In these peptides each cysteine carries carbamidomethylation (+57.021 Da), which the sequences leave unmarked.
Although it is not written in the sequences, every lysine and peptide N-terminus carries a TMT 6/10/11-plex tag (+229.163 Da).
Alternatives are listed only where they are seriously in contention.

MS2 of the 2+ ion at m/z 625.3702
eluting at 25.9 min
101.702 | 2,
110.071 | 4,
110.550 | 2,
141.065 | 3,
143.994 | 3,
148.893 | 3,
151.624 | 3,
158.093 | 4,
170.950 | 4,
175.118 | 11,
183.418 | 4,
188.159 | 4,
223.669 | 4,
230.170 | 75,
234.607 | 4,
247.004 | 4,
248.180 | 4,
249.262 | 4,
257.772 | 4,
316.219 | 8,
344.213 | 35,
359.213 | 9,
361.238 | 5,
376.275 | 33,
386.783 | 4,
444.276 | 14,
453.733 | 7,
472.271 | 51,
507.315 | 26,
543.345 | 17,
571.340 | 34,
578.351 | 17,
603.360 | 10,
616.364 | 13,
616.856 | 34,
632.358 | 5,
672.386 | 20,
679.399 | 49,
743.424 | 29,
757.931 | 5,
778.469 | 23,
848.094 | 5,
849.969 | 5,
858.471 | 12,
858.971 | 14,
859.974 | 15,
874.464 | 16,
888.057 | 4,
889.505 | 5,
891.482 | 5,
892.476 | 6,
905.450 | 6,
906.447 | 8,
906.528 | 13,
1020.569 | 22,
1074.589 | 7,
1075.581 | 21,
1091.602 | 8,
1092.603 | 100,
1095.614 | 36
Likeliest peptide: NQVTAMK (prob. 99%)
Mods: only the fixed ones | Monoisotopic mass: 1248.7266 Da | Mass error: -0.6 ppm | Bond coverage: 6 of 6 | Source protein: Dihydrolipoyl dehydrogenase (DLD, A0ABI7X6D9) | Species: Felis catus | Measured neutral mass: 1248.726 Da | Order not fixed by the main ion series: none
Peak identities:
- y1, 376.275
- y2, 507.315
- y3, 578.351
- y4, 679.399
- y5, 778.469
- y6, 906.528
- b1, 344.213
- b2, 472.271
- b3, 571.340
- b4, 672.386
- b5, 743.424
- b6, 874.464
- y6-NH3, 889.505
- a1, 316.219
- a2, 444.276
- a3, 543.345
- prec-H2O 2+, 616.364
- prec-NH3 2+, 616.856
- whole tag, 230.170

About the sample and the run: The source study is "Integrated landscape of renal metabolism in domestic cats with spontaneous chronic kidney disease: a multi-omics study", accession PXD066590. Species of origin: Felis catus. Sample details: material: kidney medulla. The enzyme used for digestion was trypsin. The instrument was Orbitrap Fusion Lumos.